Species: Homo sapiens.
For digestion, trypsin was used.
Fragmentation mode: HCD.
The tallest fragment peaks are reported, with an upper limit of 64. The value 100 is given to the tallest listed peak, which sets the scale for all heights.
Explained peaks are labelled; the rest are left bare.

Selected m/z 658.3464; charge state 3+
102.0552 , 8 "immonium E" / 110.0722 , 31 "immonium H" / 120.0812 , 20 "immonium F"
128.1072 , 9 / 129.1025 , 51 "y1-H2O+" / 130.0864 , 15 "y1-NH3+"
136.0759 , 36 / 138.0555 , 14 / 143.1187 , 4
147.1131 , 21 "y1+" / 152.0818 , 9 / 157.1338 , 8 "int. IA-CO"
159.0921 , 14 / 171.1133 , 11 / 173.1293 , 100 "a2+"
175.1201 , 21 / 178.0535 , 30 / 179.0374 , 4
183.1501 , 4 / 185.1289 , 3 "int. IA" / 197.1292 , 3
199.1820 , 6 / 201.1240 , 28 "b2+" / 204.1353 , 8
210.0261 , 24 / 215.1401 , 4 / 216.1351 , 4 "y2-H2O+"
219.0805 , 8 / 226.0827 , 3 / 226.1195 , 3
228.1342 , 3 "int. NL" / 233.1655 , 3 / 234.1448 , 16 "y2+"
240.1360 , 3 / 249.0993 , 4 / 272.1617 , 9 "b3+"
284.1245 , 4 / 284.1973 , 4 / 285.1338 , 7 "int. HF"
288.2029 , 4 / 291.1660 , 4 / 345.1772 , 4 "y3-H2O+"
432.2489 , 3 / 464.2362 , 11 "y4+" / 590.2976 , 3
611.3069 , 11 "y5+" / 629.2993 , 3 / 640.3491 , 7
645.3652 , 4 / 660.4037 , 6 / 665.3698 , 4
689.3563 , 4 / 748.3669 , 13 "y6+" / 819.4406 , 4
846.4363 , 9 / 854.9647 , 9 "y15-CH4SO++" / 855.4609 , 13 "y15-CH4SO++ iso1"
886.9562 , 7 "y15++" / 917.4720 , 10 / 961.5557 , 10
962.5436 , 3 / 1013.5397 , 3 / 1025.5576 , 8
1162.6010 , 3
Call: SIAIM[Oxidation]RPNNLVHFTESK 0.99
Modified residues: oxidation on M5
Molecular formula: C86H141N25O26S
Calculated mass: 1972.0200 Da
Mass error: -1.3 ppm
Intensity explained: 55%
Backbone bonds with an ion: 7 of 16
Protein match: E3 ubiquitin-protein ligase UBR4 (UBR4, Q5T4S7)
Location: 2579-2595
Protein's organism: Homo sapiens
Observed mass: 1972.017 Da